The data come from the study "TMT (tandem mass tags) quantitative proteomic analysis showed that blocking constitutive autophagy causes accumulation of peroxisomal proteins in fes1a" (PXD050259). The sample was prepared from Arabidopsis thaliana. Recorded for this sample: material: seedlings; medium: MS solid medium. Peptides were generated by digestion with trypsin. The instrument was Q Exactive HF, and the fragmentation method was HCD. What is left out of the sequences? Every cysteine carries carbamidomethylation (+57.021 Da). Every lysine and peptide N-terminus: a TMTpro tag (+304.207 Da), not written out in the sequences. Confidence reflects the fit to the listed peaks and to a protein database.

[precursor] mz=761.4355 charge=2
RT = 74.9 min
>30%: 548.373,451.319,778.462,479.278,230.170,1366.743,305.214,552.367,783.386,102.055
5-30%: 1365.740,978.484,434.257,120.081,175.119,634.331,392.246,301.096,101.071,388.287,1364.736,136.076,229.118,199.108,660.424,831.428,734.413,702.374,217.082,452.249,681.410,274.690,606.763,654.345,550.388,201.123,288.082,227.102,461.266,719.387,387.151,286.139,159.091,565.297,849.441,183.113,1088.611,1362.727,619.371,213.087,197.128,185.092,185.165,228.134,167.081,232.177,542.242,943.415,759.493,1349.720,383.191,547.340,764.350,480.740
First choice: EILVETGLMGR [90%]
Calculated mass: 1520.8557 Da | Precursor mass error: +0.5 ppm
Peak labels:
whole tag: 305.214
imm. E: 102.055
b1: 434.257
y1: 175.119
y6: 634.331
b3: 660.424
y10: 1088.611
b4: 759.493
b2: 547.340